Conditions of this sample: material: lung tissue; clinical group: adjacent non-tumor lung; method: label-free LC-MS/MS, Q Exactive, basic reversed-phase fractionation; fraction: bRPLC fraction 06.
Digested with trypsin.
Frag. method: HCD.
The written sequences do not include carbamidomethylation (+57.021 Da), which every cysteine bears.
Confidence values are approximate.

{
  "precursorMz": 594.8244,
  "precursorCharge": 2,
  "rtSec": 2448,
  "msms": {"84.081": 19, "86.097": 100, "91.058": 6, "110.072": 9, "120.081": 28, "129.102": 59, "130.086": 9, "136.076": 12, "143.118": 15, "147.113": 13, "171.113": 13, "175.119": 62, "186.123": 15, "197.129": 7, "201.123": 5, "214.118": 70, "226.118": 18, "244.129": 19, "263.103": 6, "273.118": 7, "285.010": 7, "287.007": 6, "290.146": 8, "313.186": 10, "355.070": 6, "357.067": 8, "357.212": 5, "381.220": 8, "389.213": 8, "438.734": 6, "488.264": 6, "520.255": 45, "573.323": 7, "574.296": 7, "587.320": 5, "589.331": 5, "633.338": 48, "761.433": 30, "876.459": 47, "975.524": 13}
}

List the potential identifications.
1. (+43.01)-GLVDKIMVDR (confidence 0.99)

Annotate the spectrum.
84.081 imm. K-NH3, 86.097 imm. L/I, 175.119 y(1), 186.123 a(2), 214.118 b(2), 244.129 internal DK, 273.118 y(2)-NH3, 290.146 y(2), 313.186 b(3), 357.212 internal DKI, 381.220 y(6)(2+), 389.213 y(3), 438.734 y(7)(2+), 488.264 y(8)(2+), 520.255 y(4), 633.338 y(5), 761.433 y(6), 876.459 y(7), 975.524 y(8)

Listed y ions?
y1, y2, y3, y4, y5, y6, y7 and y8.

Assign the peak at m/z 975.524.
m/z 975.524 is y(8): the last 8 residues (VDKIMVDR), charge 1+.

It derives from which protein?
Plectin (PLEC, Q15149), residues 4476 to 4485.